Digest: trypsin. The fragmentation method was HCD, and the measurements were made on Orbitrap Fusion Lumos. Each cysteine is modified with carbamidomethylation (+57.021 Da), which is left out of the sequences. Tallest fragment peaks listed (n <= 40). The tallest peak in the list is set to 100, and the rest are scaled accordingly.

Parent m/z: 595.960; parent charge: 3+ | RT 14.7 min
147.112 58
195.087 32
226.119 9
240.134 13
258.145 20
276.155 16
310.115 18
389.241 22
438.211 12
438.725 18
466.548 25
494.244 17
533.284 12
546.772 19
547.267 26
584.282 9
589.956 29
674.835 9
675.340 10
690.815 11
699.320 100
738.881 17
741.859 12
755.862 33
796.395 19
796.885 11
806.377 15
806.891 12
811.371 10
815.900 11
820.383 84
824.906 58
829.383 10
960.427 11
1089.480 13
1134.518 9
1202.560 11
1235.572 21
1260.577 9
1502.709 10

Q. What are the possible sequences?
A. HGDKLTEEERSDLEK 99%

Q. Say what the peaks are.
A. 147.112 y1, 195.087 b2, 258.145 y2-H2O, 276.155 y2, 310.115 b3, 389.241 y3, 438.211 b4, 438.725 y7++, 494.244 y8-H2O++, 533.284 b5-H2O, 589.956 parent-H2O+++, 674.835 y11++, 675.340 y11++ isotope, 690.815 b12-NH3++, 699.320 b12++, 738.881 y12++, 755.862 b13++, 796.395 y13++, 811.371 b14-H2O++, 815.900 y14-H2O++, 820.383 b14++, 824.906 y14++, 1134.518 y9, 1235.572 y10

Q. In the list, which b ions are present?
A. b2, b3, b4, b12, b13 and b14.